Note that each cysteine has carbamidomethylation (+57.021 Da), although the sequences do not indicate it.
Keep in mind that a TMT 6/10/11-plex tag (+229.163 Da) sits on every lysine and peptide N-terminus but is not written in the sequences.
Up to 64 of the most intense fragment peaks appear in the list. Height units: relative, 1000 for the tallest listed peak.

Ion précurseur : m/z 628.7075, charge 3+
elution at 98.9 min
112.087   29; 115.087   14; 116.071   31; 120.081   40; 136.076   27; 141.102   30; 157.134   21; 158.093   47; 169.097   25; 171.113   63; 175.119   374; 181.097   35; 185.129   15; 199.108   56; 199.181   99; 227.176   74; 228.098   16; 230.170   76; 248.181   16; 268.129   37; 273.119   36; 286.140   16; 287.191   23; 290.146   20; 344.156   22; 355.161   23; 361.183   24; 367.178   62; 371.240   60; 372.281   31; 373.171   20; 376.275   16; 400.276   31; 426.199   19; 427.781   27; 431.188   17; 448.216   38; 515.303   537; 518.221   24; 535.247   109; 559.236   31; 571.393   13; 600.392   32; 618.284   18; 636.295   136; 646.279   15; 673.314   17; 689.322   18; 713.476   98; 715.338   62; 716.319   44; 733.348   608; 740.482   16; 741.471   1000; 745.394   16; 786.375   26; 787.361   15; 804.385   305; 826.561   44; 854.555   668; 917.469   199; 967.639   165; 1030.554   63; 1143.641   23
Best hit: GIDLILLIAPTSSADR, 99%
Mods: only the fixed ones | Error: +4.0 ppm | Intensity explained: 93% | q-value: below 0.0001 | Taxon: Synechococcus elongatus | Residues whose order the peaks leave open: none
Matched peaks: 112.09 -> imm(R-NH3), 141.10 -> int(AP-CO), 157.13 -> int(IA-CO), 158.09 -> y1-NH3+, 169.10 -> int(AP), 171.11 -> int(PT-CO), 175.12 -> y1+, 181.10 -> y3++, 185.13 -> int(IA), 199.11 -> int(PT), 199.18 -> int(LI-CO), 227.18 -> int(LI), 230.17 -> tag ion, 268.13 -> y5++, 273.12 -> y2-NH3+, 286.14 -> int(PTS), 287.19 -> b1+, 290.15 -> y2+, 344.16 -> y3-NH3+, 361.18 -> y3+, 367.18 -> y7++, 372.28 -> a2+, 373.17 -> int(PTSS), 400.28 -> b2+, 431.19 -> y4-NH3+, 448.22 -> y4+, 515.30 -> b3+, 518.22 -> y5-NH3+, 535.25 -> y5+, 559.24 -> int(PTSSAD), 618.28 -> y6-H2O+, 636.30 -> y6+, 713.48 -> a5+, 715.34 -> y7-H2O+, 716.32 -> y7-NH3+, 733.35 -> y7+, 741.47 -> b5+, 786.38 -> y8-H2O+, 787.36 -> y8-NH3+, 804.39 -> y8+, 826.56 -> a6+, 854.56 -> b6+, 917.47 -> y9+, 967.64 -> b7+, 1030.55 -> y10+, 1143.64 -> y11+

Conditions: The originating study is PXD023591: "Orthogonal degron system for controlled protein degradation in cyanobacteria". Sample organism: Synechococcus elongatus PCC 7942 = FACHB-805. Sample conditions: strain: PCC 7942; method: TMT labelling, nanoLC-MS/MS Q Exactive HF-X, HCD DDA; mixed conditions: uninduced, 2 h induced, 4 h induced degron system (3 replicates each). The proteins underwent trypsin digestion.